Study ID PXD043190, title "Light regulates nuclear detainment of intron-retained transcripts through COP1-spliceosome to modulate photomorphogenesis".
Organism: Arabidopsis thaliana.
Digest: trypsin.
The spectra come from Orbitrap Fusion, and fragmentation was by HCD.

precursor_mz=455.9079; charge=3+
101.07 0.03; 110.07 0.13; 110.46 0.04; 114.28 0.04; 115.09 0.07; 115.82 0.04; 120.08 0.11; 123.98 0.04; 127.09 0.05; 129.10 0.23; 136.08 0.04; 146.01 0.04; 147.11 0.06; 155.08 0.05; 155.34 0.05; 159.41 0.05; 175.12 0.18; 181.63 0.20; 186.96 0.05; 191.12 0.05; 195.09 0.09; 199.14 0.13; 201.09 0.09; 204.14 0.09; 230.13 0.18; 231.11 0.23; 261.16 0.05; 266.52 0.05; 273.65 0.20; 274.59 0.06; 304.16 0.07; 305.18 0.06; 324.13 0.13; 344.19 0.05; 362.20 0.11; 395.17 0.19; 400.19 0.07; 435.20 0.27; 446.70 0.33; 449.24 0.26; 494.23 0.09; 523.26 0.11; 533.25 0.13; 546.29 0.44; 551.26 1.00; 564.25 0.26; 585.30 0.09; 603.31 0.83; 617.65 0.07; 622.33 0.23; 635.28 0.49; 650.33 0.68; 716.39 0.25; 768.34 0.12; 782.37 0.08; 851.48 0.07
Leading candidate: HGEAVGVIGPSGTGK (99%)
Modifications: none; Backbone bonds with an ion: 13 of 14
Peak identities:
110.07  imm(H)
127.09  int GP-28
129.10  y(1)-18
147.11  y(1)
155.08  int GP
195.09  b(2)
201.09  int EA
204.14  y(2)
273.65  y(6)^2+
305.18  y(3)
324.13  b(3)
344.19  y(4)-18
362.20  y(4)
395.17  b(4)
449.24  y(5)
494.23  b(5)
523.26  a(6)
533.25  b(6)-18
546.29  y(6)
551.26  b(6)
585.30  y(7)-18
603.31  y(7)
622.33  a(7)
650.33  b(7)
716.39  y(8)